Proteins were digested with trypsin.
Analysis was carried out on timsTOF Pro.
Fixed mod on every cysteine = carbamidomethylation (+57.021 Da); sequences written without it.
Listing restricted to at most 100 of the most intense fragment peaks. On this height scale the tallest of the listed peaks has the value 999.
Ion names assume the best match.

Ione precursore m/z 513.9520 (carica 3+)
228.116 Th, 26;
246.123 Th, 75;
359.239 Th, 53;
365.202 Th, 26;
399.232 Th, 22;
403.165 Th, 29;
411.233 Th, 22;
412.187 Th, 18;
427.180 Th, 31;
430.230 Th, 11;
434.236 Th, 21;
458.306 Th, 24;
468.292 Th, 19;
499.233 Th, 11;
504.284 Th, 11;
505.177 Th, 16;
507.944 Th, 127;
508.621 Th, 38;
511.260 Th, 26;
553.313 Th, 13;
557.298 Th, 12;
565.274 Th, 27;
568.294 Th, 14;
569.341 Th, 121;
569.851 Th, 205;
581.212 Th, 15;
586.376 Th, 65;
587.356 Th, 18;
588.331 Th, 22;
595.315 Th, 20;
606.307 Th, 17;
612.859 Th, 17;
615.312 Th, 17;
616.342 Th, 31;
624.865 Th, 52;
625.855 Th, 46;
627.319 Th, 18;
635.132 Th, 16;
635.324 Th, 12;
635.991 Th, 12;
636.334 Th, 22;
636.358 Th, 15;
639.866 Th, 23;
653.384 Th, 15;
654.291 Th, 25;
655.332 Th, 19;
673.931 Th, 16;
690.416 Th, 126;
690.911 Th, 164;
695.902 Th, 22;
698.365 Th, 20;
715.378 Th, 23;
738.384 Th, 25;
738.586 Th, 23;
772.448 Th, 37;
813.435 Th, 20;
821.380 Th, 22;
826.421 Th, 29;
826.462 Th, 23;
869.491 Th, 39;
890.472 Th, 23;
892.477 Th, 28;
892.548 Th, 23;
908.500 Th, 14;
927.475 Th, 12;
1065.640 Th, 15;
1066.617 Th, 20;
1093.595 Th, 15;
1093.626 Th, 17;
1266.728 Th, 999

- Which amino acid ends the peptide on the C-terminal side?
  Arginine, symbol R.

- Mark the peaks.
  y3 359.239
y4 458.306
y6 586.376
y11^2+ 569.341
y12 1266.728
y13^2+ 690.416
b3 403.165
b7 826.421
y10-17^2+ 504.284
y12-18^2+ 624.865
b5-17 655.332
a2 246.123
parent-18^3+ 507.944
internal ELR 399.232
y13^2+ isotope 690.911

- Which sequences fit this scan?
  CIELRPGQGAVIAR
How sure: confident

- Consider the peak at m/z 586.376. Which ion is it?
  The ion y6 gives the peak at m/z 586.376; it corresponds to the last 6 residues (GAVIAR), charge 1+.

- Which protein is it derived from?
  Large ribosomal subunit protein uL2 (rplB, A5FMZ7), residues 143 to 156.

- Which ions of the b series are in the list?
  b3 and b7.

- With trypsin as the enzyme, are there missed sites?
  Missed cleavages: none.